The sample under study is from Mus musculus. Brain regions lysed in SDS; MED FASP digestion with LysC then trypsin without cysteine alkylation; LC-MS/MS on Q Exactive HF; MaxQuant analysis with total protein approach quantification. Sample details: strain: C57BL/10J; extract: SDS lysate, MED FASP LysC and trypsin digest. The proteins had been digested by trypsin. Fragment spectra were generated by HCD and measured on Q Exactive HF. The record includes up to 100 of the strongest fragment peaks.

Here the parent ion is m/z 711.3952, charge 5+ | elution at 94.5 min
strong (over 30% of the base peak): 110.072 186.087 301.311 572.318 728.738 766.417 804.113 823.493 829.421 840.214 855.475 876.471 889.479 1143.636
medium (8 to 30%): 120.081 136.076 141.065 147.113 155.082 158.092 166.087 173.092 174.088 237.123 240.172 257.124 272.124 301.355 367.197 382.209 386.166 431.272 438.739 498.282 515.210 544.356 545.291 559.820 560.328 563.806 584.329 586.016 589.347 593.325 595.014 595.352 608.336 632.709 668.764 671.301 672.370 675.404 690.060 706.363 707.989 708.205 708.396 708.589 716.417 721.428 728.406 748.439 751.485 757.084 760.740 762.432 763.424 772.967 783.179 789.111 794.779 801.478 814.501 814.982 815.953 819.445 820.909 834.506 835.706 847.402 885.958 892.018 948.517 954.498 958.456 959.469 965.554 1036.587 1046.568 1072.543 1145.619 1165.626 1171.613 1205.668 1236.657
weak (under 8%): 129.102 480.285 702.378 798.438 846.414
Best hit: not identified
Measured neutral mass: 3551.940 Da